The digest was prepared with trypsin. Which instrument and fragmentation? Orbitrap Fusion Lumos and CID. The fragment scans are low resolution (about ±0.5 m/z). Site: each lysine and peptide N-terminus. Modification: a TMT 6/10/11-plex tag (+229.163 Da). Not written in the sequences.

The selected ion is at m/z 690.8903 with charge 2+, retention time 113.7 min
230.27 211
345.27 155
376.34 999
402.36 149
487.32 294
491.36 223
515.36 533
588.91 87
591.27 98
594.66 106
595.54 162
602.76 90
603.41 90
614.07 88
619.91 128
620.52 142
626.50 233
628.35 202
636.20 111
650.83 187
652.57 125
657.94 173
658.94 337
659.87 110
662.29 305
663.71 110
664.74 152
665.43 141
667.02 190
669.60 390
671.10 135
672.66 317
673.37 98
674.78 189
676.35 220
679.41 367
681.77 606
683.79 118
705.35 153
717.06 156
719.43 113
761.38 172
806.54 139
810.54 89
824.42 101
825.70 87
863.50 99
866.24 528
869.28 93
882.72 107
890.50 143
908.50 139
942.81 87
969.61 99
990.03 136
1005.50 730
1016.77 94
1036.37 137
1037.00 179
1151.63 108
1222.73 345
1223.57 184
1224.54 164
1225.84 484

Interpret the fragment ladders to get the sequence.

For precursor m/z 690.8903 and charge 2+: neutral mass 1379.766 Da.

Reading the y ions from the C-terminus, with water plus a proton (19.018) as the start:
y1 376.34: +357.32 = K(+229.16)
y2 491.36: +115.02 = D
y3 620.52: +129.16 = E
y4 719.43: +98.91 = V
y5 866.24: +146.81 = F
MH+ minus the last y ion: 514.53 = a gap that fits E + R, or V + W, after taking off the terminal +229.16 (order open)

b-ion ladder, read starting at the N-terminus, from a single proton (1.007):
b1 345.27: +344.26 = D with the terminal +229.16
b2 402.36: +57.09 = G
b3 515.36: +113.00 = L/I
b4 662.29: +146.93 = F
b5 761.38: +99.09 = V
b6 890.50: +129.12 = E
b7 1005.50: +115.00 = D
Subtract the last b ion from the whole peptide (MH+, less water): 357.26 = K(+229.16)

The spectrum matches DGIFVEDK, whose calculated mass is 1379.770 Da. The mass differences alone cannot distinguish L from I.

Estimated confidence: almost certain
Identified fragments: 345.27 b1, 376.34 y1, 402.36 b2, 487.32 a3, 491.36 y2, 515.36 b3, 603.41 y3-NH3, 620.52 y3, 662.29 b4, 681.77 precursor-H2O(2+), 719.43 y4, 761.38 b5, 866.24 y5, 890.50 b6, 1005.50 b7